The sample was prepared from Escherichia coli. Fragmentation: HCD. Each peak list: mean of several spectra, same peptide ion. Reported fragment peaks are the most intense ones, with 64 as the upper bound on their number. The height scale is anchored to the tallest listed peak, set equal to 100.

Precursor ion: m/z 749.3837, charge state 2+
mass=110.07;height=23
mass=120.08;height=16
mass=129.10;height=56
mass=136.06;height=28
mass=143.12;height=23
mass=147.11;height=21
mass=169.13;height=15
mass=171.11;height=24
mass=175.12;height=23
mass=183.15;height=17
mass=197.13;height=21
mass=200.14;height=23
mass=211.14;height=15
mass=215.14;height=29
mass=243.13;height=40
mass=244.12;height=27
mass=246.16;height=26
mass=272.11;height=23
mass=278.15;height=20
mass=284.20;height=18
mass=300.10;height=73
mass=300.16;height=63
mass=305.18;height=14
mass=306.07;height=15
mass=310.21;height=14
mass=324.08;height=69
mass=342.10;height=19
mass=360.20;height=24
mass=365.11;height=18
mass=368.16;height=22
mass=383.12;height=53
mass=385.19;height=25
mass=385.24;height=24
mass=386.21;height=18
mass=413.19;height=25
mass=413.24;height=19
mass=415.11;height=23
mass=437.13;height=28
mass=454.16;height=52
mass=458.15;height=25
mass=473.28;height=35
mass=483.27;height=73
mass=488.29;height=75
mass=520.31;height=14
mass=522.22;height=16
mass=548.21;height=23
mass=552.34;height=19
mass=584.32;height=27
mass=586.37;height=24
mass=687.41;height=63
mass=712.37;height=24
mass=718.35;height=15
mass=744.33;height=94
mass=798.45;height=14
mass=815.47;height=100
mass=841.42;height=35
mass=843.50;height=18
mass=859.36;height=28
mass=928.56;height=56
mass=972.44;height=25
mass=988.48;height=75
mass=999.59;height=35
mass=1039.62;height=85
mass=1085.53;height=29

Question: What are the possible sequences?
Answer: LEGILLDPVY[+79.9663]TGK, probability 99%

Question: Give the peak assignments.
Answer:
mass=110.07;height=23 unassigned
mass=120.08;height=16 unassigned
mass=129.10;height=56 y1-H2O+
mass=136.06;height=28 unassigned
mass=143.12;height=23 unassigned
mass=147.11;height=21 y1+
mass=169.13;height=15 unassigned
mass=171.11;height=24 unassigned
mass=175.12;height=23 unassigned
mass=183.15;height=17 unassigned
mass=197.13;height=21 unassigned
mass=200.14;height=23 unassigned
mass=211.14;height=15 unassigned
mass=215.14;height=29 a2+
mass=243.13;height=40 b2+
mass=244.12;height=27 unassigned
mass=246.16;height=26 unassigned
mass=272.11;height=23 unassigned
mass=278.15;height=20 unassigned
mass=284.20;height=18 unassigned
mass=300.10;height=73 unassigned
mass=300.16;height=63 b3+
mass=305.18;height=14 y3+
mass=306.07;height=15 unassigned
mass=310.21;height=14 unassigned
mass=324.08;height=69 unassigned
mass=342.10;height=19 unassigned
mass=360.20;height=24 unassigned
mass=365.11;height=18 unassigned
mass=368.16;height=22 unassigned
mass=383.12;height=53 unassigned
mass=385.19;height=25 unassigned
mass=385.24;height=24 a4+
mass=386.21;height=18 unassigned
mass=413.19;height=25 unassigned
mass=413.24;height=19 b4+
mass=415.11;height=23 unassigned
mass=437.13;height=28 unassigned
mass=454.16;height=52 unassigned
mass=458.15;height=25 unassigned
mass=473.28;height=35 unassigned
mass=483.27;height=73 unassigned
mass=488.29;height=75 unassigned
mass=520.31;height=14 unassigned
mass=522.22;height=16 unassigned
mass=548.21;height=23 y4+
mass=552.34;height=19 unassigned
mass=584.32;height=27 unassigned
mass=586.37;height=24 unassigned
mass=687.41;height=63 unassigned
mass=712.37;height=24 unassigned
mass=718.35;height=15 unassigned
mass=744.33;height=94 y6+
mass=798.45;height=14 unassigned
mass=815.47;height=100 unassigned
mass=841.42;height=35 unassigned
mass=843.50;height=18 unassigned
mass=859.36;height=28 y7+
mass=928.56;height=56 unassigned
mass=972.44;height=25 y8+
mass=988.48;height=75 unassigned
mass=999.59;height=35 unassigned
mass=1039.62;height=85 unassigned
mass=1085.53;height=29 y9+

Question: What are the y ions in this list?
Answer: y1, y3, y4, y6, y7, y8 and y9.

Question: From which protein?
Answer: D-cysteine desulfhydrase (dcyD, P76316), residues 278 to 290.

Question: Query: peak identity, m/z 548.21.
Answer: m/z 548.21 corresponds to y4+, i.e. the last 4 residues (YTGK), charge 1+.

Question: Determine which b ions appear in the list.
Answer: b2, b3 and b4.